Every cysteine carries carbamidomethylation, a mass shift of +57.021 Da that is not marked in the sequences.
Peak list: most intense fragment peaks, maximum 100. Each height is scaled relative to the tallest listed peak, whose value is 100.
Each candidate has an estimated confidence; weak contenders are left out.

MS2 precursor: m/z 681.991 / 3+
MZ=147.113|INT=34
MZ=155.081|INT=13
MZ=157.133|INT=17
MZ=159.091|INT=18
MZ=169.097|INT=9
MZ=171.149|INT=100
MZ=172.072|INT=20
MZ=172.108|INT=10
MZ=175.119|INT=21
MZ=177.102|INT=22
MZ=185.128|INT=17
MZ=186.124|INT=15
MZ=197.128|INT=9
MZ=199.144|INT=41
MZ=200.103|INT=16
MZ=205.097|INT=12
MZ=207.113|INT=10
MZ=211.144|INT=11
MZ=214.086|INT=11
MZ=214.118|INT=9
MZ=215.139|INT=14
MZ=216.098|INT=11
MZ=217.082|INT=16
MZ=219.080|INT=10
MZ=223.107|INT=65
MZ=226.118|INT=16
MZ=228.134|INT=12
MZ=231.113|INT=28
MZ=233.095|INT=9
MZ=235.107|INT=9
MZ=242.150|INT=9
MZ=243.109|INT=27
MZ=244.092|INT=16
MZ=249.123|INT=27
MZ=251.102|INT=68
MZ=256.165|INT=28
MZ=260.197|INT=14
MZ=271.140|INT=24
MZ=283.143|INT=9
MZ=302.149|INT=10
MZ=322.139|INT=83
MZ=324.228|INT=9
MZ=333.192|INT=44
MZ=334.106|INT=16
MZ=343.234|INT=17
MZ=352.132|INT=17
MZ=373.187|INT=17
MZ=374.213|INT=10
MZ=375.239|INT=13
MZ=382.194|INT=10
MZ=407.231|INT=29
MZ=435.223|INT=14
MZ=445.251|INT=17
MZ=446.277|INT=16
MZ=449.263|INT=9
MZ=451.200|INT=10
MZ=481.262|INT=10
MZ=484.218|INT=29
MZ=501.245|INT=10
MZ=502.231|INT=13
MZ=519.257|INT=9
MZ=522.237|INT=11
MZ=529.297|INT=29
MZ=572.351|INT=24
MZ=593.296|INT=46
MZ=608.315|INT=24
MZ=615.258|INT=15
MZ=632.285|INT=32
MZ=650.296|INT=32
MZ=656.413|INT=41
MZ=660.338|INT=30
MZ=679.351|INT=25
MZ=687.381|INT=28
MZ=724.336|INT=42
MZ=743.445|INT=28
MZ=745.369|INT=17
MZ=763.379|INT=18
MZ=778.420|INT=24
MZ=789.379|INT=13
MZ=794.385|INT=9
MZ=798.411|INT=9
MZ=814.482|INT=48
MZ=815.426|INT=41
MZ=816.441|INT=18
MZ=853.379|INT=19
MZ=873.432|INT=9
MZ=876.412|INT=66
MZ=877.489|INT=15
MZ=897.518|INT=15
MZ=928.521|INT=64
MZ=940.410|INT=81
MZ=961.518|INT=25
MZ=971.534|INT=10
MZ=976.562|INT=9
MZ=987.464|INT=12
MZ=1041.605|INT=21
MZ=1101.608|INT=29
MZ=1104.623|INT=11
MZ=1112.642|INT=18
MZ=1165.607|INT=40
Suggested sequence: QAAFTMIAGNVSEMGEM[Oxidation]IK, high, 99%
Mods: oxidation on M17 | Molecular formula: C86H142N22O29S3 | Calculated monoisotopic mass: 2042.9475 Da | Intensity explained: 31% | Bond coverage: 12 of 18 | Protein: Cytochrome c (VSAL_II0462, B6ER86) | Order taken from the database: Q1-A2, F4-T5, A8-V11, G15-E16
Peak annotations:
940.41 y_8
876.41 y_8-CH4SO
593.30 y_5
724.34 y_6
147.11 y_1
650.30 b_6
632.29 b_6-H2O
660.34 y_6-CH4SO
407.23 y_3
529.30 y_5-CH4SO
243.11 internal AGN
271.14 b_3
853.38 y_7
763.38 b_7
343.23 y_3-CH4SO
373.19 internal MIAG
745.37 b_7-H2O
334.11 internal GEM[Oxidation]
200.10 b_2
260.20 y_2
789.38 y_7-CH4SO
502.23 b_5-NH3
987.46 b_10-H2O
451.20 internal AFTM
172.11 a_2
501.25 b_5-H2O
873.43 b_9-H2O
519.26 b_5
242.15 internal IAG
Likely co-fragmented peptide: EFNEALVHQVVVAYAAGAR, 3+, precursor 682.03. Ions: y_1 175.12, y_4 374.21, y_5 445.25, y_6 608.32, y_7 679.35, y_8 778.42, y_9 877.49, y_10 976.56

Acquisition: This one is from Aliivibrio salmonicida LFI1238. Cleavage enzyme: trypsin. Fragmentation by HCD; spectra measured on Q Exactive.